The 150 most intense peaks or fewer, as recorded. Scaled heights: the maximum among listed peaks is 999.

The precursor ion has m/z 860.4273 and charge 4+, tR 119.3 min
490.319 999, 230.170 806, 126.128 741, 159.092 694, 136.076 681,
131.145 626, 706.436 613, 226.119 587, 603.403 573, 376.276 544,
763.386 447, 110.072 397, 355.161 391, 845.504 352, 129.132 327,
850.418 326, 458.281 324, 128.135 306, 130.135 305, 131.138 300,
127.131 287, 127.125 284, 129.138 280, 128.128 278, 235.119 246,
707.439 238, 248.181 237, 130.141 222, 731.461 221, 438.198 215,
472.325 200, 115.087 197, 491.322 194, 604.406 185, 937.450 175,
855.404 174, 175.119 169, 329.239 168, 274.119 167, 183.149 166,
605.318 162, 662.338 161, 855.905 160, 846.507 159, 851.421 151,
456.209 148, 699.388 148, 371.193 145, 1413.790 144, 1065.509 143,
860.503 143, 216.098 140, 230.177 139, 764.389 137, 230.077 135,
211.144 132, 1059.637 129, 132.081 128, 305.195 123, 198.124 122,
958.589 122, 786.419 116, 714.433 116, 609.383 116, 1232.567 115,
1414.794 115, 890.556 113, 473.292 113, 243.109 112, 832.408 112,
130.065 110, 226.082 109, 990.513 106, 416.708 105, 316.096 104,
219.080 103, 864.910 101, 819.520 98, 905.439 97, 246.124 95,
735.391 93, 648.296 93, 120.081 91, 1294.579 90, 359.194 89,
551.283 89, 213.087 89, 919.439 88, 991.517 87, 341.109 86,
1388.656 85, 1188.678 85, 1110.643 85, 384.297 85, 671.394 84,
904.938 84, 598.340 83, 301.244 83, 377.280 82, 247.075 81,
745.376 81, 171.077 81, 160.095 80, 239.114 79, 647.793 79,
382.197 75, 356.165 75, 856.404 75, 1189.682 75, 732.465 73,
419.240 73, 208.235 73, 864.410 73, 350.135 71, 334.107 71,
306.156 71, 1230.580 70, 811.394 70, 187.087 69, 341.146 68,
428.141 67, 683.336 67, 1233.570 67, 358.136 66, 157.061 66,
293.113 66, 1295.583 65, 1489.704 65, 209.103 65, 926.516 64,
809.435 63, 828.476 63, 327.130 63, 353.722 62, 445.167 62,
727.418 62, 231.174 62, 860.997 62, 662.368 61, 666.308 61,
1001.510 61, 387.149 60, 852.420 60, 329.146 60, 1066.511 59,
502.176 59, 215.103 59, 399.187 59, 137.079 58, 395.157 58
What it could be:
1. (+229.16)-VEM(+15.99)GTSSQNDVDMSWIPQETLNQINK(+229.16), probability 99%
Mods: a TMT 6/10/11-plex tag on the N-terminus, oxidation on M3 and a TMT 6/10/11-plex tag on K26 | Theoretical neutral mass: 3437.6849 Da | Explained intensity: 58% | Bonds covered: 18 of 25 | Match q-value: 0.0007 | From protein: Translocon-associated protein subunit alpha (SSR1, P43307) | Taxon: Homo sapiens | Observed mass: 3437.680 Da | Order not shown by the fragments: N9-D10, V11-I16, P17-Q18
Peak assignments:
376.28	y1
490.32	y2
603.40	y3
731.46	y4
845.50	y5
958.59	y6
1059.64	y7
1188.68	y8
1413.79	y10
329.24	b1
458.28	b2
605.32	b3
662.34	b4
763.39	b5
850.42	b6
937.45	b7
1065.51	b8
1294.58	b10
473.29	y2-NH3
714.43	y4-NH3
828.48	y5-NH3
598.34	b4-CH4SO
699.39	b5-CH4SO
745.38	b5-H2O
786.42	b6-CH4SO
832.41	b6-H2O
919.44	b7-H2O
1001.51	b8-CH4SO
1230.58	b10-CH4SO
301.24	a1
735.39	a5
316.10	EM(+15.99)G-H2O internal
329.15	NDV internal
334.11	EM(+15.99)G internal
355.16	PQE internal
358.14	QND internal
445.17	SQND internal
456.21	PQET internal
683.34	PQETLN internal
159.09	Imm-W
230.17	cleaved tag
126.13	tag reporter
127.13	tag reporter
127.13	tag reporter
128.13	tag reporter
128.14	tag reporter
129.13	tag reporter
129.14	tag reporter
130.14	tag reporter
130.14	tag reporter
131.14	tag reporter
131.15	tag reporter
160.10	Imm-W isotope
231.17	cleaved tag isotope
356.17	PQE internal isotope
377.28	y1 isotope
491.32	y2 isotope
604.41	y3 isotope
732.47	y4 isotope
764.39	b5 isotope
846.51	y5 isotope
851.42	b6 isotope
852.42	b6 2nd isotope
1066.51	b8 isotope
1189.68	y8 isotope
1295.58	b10 isotope
1414.79	y10 isotope

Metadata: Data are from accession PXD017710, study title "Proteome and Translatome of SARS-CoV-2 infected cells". Derived from Homo sapiens. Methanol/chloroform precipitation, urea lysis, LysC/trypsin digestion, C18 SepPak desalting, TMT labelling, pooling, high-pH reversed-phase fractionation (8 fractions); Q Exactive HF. Proteins were digested with trypsin. Precursors were fragmented using HCD; instrument: Q Exactive HF.